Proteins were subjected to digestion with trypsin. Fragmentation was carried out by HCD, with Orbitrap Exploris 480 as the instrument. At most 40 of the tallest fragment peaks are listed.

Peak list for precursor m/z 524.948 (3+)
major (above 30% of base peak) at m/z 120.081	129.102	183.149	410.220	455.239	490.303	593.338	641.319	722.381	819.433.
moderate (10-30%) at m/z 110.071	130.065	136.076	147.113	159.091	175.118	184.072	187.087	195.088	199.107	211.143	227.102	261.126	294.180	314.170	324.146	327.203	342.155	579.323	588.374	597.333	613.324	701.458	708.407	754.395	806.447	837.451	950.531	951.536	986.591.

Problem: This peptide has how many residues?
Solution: The peptide has 13 residues.

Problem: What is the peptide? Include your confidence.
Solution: HGFLWLPEGFTLR
Est. probability: 99%

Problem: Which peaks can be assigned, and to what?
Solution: 110.071 [immonium H], 120.081 [immonium F], 159.091 [immonium W], 175.118 [y1], 183.149 [int(LP-28)], 195.088 [b2], 199.107 [int(PE-28)], 211.143 [int(LP)], 227.102 [int(PE)], 324.146 [b3-18], 342.155 [b3], 410.220 [y7^2], 455.239 [b4], 593.338 [y5], 613.324 [a5], 641.319 [b5], 722.381 [y6], 754.395 [b6], 819.433 [y7]